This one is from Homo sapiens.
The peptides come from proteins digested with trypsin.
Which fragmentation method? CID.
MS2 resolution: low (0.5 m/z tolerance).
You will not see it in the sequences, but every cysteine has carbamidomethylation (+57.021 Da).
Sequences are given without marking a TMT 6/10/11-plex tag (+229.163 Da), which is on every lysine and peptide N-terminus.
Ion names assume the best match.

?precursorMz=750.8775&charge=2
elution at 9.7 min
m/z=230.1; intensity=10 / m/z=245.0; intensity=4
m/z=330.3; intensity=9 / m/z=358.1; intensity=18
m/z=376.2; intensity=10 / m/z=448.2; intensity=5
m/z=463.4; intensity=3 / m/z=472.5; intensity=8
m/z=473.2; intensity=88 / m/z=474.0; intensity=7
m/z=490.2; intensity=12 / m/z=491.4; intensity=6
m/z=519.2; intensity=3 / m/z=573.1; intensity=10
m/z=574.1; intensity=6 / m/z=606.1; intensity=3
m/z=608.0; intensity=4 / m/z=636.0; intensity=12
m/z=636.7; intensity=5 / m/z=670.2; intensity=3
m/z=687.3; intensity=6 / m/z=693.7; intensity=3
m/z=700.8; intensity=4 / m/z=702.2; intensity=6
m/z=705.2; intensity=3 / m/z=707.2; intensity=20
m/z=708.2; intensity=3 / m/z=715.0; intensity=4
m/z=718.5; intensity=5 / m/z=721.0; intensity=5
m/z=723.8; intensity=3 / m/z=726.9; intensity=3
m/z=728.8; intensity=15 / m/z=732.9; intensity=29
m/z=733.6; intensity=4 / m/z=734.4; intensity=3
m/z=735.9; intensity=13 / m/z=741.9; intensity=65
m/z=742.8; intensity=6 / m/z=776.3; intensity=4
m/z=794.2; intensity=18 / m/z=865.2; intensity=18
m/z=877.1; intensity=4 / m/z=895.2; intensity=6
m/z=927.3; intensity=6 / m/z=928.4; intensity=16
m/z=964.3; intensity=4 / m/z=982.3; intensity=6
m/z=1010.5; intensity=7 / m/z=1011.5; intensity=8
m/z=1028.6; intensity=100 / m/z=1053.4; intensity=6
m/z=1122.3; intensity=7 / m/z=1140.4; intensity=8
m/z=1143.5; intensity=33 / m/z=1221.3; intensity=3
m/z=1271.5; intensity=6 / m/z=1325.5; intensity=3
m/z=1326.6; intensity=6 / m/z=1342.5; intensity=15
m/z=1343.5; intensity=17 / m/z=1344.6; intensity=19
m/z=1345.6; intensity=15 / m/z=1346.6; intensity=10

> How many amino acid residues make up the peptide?
The peptide is 12 residues long.

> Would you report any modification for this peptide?
No, none to report.

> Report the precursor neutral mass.
Result 1499.740 Da; calc: (m/z − 1.00728) × 2.

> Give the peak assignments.
m/z 448.2: y4
m/z 519.2: y5
m/z 606.1: y6
m/z 865.2: y9
m/z 1028.6: y10
m/z 1143.5: y11
m/z 358.1: b1
m/z 473.2: b2
m/z 636.0: b3
m/z 895.2: b6
m/z 982.3: b7
m/z 1053.4: b8
m/z 1140.4: b9
m/z 1326.6: b11
m/z 245.0: y2-NH3
m/z 1010.5: y10-H2O
m/z 964.3: b7-H2O
m/z 1122.3: b9-H2O
m/z 707.2: b4 or y7
m/z 794.2: b5 or y8
m/z 741.9: prec-H2O 2+

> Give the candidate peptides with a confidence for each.
  QDYASTSASVSR - firm, 99%

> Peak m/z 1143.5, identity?
The ion observed at m/z 1143.5 is y11. It represents the last 11 residues (DYASTSASVSR), charge 1+.

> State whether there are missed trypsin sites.
Zero.